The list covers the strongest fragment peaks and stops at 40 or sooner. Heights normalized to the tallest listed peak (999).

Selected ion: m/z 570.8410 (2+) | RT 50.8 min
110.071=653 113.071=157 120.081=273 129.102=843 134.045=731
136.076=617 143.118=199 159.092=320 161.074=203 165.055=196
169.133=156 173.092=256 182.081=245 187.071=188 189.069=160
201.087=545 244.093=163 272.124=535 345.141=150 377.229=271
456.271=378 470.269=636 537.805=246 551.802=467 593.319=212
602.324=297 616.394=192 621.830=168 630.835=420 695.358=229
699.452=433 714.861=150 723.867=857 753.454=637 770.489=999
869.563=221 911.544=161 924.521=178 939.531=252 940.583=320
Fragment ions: 173.092 (a2) | 201.087 (b2) | 272.124 (b3) | 699.452 (y7) | 770.489 (y8) | 869.563 (y9) | 924.521 (b10)
Candidate: AEAVAGGRVLVV [90%]
Mods: none
Formula: C50H89N15O15
Calculated monoisotopic mass: 1139.6663 Da
Protein match: SUMO-activating enzyme subunit 2 (UBA2, Q9UBT2)
Position in protein: 12-23
Protein's organism: Homo sapiens
Precursor neutral mass: 1139.667 Da
Residues whose order the peaks leave open: A1-E2, G6-L10

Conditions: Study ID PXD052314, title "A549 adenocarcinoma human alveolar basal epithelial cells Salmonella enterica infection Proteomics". Organisms in this study: Escherichia coli and Homo sapiens. Experimental condition: strain: A549; material: cells. Digestion enzyme: none used. Recorded with HCD fragmentation (instrument: Orbitrap Exploris 480).